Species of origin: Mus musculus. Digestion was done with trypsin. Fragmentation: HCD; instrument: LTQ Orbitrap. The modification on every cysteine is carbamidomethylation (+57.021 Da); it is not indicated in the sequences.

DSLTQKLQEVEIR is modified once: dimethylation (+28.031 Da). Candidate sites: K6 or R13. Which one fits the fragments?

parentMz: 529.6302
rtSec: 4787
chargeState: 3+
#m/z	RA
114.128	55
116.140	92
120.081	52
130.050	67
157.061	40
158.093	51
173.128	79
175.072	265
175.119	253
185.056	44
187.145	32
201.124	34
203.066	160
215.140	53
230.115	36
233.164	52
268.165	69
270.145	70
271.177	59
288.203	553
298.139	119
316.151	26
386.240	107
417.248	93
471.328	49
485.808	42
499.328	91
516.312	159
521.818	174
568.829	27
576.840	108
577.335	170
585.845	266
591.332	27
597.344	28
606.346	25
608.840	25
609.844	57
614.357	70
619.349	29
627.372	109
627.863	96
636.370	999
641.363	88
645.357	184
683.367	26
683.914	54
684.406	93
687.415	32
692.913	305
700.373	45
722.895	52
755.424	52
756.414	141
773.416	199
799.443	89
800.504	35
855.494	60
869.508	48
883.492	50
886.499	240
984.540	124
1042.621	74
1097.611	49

Site assignment: K6 (DSLTQK[Dimethyl]LQEVEIR). With the modification on K6 there is a fit to y1 at 175.119, y2 at 288.203 and y7 at 886.499; with it on R13 there is not.

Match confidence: 90%
Peak assignments:
y1-NH3: 158.093
SL-CO internal: 173.128
a2: 175.072
y1: 175.119
b2-H2O: 185.056
LT-CO internal: 187.145
SL internal: 201.124
b2: 203.066
LT internal: 215.140
TQ internal: 230.115
y2-NH3: 271.177
y2: 288.203
b3-H2O: 298.139
b3: 316.151
TQK[Dimethyl] internal: 386.240
y3: 417.248
LTQK[Dimethyl] internal: 499.328
y4: 516.312
y8++: 521.818
y9-H2O++: 576.840
y9-NH3++: 577.335
y9++: 585.845
y10-NH3++: 627.863
y10++: 636.370
y5: 645.357
b6-H2O: 683.367
y11-NH3++: 684.406
y11++: 692.913
y6: 773.416
y7: 886.499
y8: 1042.621